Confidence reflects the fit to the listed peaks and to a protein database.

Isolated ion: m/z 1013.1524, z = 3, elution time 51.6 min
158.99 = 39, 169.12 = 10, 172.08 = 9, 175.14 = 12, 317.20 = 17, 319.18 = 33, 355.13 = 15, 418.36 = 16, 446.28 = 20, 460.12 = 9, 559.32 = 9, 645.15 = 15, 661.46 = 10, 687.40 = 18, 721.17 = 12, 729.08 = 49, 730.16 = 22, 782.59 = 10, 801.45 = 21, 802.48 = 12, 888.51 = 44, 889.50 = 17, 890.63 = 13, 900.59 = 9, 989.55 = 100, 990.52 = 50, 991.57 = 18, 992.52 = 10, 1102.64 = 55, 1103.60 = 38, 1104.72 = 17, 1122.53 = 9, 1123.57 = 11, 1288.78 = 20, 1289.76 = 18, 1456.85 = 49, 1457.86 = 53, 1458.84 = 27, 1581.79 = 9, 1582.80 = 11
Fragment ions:
175.14: y1 +R
317.20: y3 +AA
446.28: y4 +E
559.32: y5 +I
687.40: y6 +Q
801.45: y7 +N
888.51: y8 +S
989.55: y9 +T
1102.64: y10 +I
1288.78: y11 +W
645.15: y11++
1456.85: y13 +PA
729.08: y13++
172.08: b2 +GN
319.18: b3 +F
418.36: b4 +V
1122.53: b11
661.46: b13++ +QA
1581.79: b15 +ME
782.59: b15-H2O++
158.99: immonium W
802.48: y7 13C
889.50: y8 13C
990.52: y9 13C
1103.60: y10 13C
1289.76: y11 13C
1457.86: y13 13C
Hits:
* GNFVSNGEFGIQAMEPAWITSNQIEAAR (prob. 99%)
Modifications: none | Formula: C133H201N37O43S | Mass error: -1.5 ppm | Species: Ruminiclostridium cellulolyticum | Neutral mass: 3036.435 Da | Stretches of unproven order: G1-N2, S5-I11, Q12-A13, M14-E15, P16-A17

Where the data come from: The peptides result from digestion with trypsin. MS2 spectra: HCD, acquired on LTQ Orbitrap Elite. MS2 resolution: low (0.5 m/z tolerance).